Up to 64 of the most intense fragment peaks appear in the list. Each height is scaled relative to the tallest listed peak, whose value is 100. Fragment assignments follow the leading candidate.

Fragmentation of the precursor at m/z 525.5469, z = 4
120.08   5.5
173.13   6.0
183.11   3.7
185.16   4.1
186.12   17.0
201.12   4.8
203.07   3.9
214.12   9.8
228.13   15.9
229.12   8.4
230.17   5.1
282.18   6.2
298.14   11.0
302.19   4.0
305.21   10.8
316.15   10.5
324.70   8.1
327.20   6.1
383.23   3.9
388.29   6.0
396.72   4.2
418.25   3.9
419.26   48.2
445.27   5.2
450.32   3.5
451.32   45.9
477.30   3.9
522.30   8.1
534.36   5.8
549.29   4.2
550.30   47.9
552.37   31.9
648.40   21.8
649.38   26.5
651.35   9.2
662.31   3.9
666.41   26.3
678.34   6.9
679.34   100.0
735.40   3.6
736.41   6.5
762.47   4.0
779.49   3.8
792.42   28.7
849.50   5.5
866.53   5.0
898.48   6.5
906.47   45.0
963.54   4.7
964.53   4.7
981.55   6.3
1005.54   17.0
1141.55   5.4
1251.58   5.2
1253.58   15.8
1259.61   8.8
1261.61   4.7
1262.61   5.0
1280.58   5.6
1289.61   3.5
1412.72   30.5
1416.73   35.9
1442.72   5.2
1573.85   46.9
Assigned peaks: [(173.13, "int SL-CO"), (183.11, "int SL-H2O"), (186.12, "int NV-CO"), (201.12, "int SL"), (203.07, "int DS"), (214.12, "int NV"), (228.13, "int LN"), (229.12, "int LD"), (298.14, "int LDS-H2O"), (305.21, "cleaved tag"), (316.15, "int LDS"), (324.70, "y(3)-H2O(2+)"), (327.20, "int LNV"), (419.26, "b(1)"), (451.32, "y(1)"), (522.30, "a(2)"), (534.36, "y(2)-H2O"), (550.30, "b(2)"), (552.37, "y(2)"), (648.40, "y(3)-H2O"), (649.38, "y(3)-NH3"), (651.35, "a(3)"), (662.31, "b(3)-NH3"), (666.41, "y(3)"), (679.34, "b(3)"), (762.47, "y(4)-NH3"), (779.49, "y(4)"), (792.42, "b(4)"), (849.50, "y(5)-NH3"), (866.53, "y(5)"), (906.47, "b(5)"), (963.54, "y(6)-H2O"), (964.53, "y(6)-NH3"), (981.55, "y(6)"), (1005.54, "b(6)"), (1416.73, "b(10)-NH3")]
Proposed sequence: (tmtpro)-NMELNVLDSLNTK(tmtpro)
Estimated confidence: 99%
Also possible: none found
PTMs: a TMTpro tag on the N-terminus and a TMTpro tag on K13; Formula: C78[13C]14H157N19[15N]4O29S; Theoretical neutral mass: 2098.1589 Da; Error: -0.2 ppm; Bond coverage: 12 of 12; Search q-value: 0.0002; Protein: AP-3 complex subunit delta-1 (Ap3d1, F7F0K5); Organism: Rattus norvegicus

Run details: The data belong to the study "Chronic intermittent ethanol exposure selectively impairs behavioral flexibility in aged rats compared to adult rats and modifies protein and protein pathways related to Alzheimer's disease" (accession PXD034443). The biological material was derived from Rattus norvegicus. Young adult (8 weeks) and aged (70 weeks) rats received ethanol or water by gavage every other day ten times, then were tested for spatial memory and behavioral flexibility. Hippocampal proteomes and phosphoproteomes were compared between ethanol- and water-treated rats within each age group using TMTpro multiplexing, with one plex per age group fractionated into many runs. Proteins were subjected to digestion with trypsin. The instrument in this experiment was Q Exactive HF.